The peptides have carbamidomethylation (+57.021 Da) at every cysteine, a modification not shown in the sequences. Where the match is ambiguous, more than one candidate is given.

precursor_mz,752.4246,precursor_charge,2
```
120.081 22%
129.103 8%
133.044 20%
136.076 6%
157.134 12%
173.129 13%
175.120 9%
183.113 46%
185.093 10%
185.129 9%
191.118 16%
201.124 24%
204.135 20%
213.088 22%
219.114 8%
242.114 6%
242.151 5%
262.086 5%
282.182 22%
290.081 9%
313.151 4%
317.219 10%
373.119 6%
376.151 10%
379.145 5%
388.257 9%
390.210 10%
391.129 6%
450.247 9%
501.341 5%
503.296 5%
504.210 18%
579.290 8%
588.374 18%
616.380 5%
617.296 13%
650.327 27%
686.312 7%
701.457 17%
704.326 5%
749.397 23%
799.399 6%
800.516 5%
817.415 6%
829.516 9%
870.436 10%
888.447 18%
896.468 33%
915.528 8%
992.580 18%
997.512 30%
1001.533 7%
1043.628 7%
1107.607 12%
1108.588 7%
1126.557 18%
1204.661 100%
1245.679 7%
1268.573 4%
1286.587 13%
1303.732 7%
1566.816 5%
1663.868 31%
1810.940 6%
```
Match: VTVPDYQLSLAIGK, confident
Mods: none
Molecular formula: C69H114N16O21
Precursor mass error: +0.1 ppm
Explained intensity: 45%
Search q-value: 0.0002
From protein: Transcription termination/antitermination protein NusA (nusA, A0ABY3Z2B0)
Location: 288-301
Order not shown by the fragments: V1-T2, G13-K14
Identified fragments:
y2: 204.135
y3: 317.219
y4: 388.257
y5: 501.341
y6: 588.374
y7: 701.457
y8: 829.516
y9: 992.580
y10: 1107.607
y11: 1204.661
y12: 1303.732
b2: 201.124
y1-H2O: 129.103
b2-H2O: 183.113
b3-H2O: 282.182
a2: 173.129
internal AIG: 242.151
internal PDY: 376.151
internal PDYQ: 504.210
internal PDYQL: 617.296
internal PDYQLS: 704.326
Y immonium: 136.076

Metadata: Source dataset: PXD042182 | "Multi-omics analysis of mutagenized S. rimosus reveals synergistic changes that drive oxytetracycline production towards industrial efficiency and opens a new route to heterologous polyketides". The biological material was derived from Streptomyces rimosus subsp. rimosus. Sample conditions: material: cells. Proteins were cut into peptides with trypsin. The mass spectrometer was Q Exactive HF. Fragment peaks have been charge-reduced to 1+ wherever their charge could be determined.